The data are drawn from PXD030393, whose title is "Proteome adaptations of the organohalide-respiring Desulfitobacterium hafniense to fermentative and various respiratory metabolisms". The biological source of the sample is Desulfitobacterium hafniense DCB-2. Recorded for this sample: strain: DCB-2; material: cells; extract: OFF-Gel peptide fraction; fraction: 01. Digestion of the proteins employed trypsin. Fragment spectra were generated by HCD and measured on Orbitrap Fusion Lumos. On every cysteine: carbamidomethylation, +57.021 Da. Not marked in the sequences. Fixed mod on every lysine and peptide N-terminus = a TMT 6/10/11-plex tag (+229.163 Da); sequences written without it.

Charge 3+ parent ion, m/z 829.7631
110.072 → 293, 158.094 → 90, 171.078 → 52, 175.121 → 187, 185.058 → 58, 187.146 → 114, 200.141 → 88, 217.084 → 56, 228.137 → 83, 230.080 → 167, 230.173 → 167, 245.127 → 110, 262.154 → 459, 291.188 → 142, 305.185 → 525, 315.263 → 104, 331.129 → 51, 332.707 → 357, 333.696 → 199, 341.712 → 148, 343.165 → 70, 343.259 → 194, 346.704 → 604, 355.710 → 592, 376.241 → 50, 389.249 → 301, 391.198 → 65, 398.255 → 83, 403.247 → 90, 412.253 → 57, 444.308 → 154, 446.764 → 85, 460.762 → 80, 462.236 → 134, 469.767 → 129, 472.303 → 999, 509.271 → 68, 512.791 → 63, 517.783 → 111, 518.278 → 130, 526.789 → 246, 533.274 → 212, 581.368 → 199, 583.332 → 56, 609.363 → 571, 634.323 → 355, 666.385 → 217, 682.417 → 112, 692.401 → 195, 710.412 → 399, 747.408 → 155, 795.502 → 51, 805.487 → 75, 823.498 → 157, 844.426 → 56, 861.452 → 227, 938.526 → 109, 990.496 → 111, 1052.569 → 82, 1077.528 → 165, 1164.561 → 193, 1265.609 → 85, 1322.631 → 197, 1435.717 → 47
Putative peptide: LEHTIN(deam)NLGTSSENLTAAESR, 98%
Mods: deamidation on N6; Molecular formula: C100[13C]4H172N29[15N]O40; Calculated mass: 2486.2452 Da; Precursor mass error: +9.0 ppm; Matched intensity: 84%; Cleavages seen: 20 of 20; Species: Desulfitobacterium hafniense; Measured neutral mass: 2486.267 Da; Stretches of unproven order: none
Fragment ions:
110.072 → imm(H)
158.094 → y1-17
175.121 → y1
200.141 → int NL-28
217.084 → int SE
228.137 → int NL
230.080 → int N(deam)N
230.173 → whole tag
245.127 → y2-17
262.154 → y2
305.185 → b3^2
315.263 → a1
331.129 → int SEN
343.165 → int IN(deam)N
343.259 → b1
346.704 → b4-18^2
355.710 → b4^2
391.198 → y3
403.247 → b5-18^2
412.253 → b5^2
444.308 → a2
460.762 → b6-18^2
462.236 → y4
469.767 → b6^2
472.303 → b2
517.783 → b7-18^2
518.278 → b7-17^2
526.789 → b7^2
533.274 → y5
581.368 → a3
583.332 → b8^2
609.363 → b3
634.323 → y6
682.417 → a4
692.401 → b4-18
710.412 → b4
747.408 → y7
795.502 → a5
805.487 → b5-18
823.498 → b5
844.426 → y8-17
861.452 → y8
938.526 → b6
990.496 → y9
1052.569 → b7
1077.528 → y10
1164.561 → y11
1265.609 → y12
1322.631 → y13
1435.717 → y14